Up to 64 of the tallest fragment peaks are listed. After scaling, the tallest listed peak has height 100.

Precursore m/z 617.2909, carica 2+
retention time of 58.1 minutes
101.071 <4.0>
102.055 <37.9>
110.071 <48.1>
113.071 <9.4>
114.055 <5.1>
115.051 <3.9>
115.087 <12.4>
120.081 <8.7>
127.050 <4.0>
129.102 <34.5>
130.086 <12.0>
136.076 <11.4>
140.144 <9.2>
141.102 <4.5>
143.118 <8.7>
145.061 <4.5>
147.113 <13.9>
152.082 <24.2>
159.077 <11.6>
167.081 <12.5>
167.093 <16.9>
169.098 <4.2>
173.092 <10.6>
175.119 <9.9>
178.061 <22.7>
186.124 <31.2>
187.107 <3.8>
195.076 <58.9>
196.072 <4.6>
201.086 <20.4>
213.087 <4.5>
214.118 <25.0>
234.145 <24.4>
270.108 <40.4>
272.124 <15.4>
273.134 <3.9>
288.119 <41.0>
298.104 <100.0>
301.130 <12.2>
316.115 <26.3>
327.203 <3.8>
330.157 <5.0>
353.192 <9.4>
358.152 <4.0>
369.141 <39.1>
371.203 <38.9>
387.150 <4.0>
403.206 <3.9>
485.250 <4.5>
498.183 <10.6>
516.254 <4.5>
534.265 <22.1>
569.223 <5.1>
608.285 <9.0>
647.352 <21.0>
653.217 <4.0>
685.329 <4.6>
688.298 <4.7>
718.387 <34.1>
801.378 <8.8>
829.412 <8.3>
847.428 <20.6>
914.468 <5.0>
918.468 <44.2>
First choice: EE(cam)AEALYHSK
Probability correct: 55%
Alternative assignments: E(cam)EAEALYHSK, probability 15%
Neutral mass: 1232.567 Da
Labelled peaks (first sequence):
a1: 102.06
immonium H: 110.07
y1-H2O: 129.10
y1-NH3: 130.09
immonium Y: 136.08
y1: 147.11
internal-AE-CO: 173.09
internal-AE: 201.09
y2: 234.15
internal-AEA: 272.12
internal-YH-CO: 273.13
a2: 288.12
b2-H2O: 298.10
internal-YH: 301.13
b2: 316.12
y3-H2O: 353.19
b3-H2O: 369.14
y3: 371.20
b3: 387.15
internal-ALYH: 485.25
b4-H2O: 498.18
y4-H2O: 516.25
y4: 534.27
b5-H2O: 569.22
precursor-H2O++: 608.29
y5: 647.35
y6: 718.39
y7-H2O: 829.41
y7: 847.43
y8: 918.47

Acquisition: The specimen is from Homo sapiens. Experimental condition: material: skin stratum corneum (tape strip); clinical group: normal skin. Protease used: trypsin. Fragmentation was carried out by HCD, with Q Exactive as the instrument.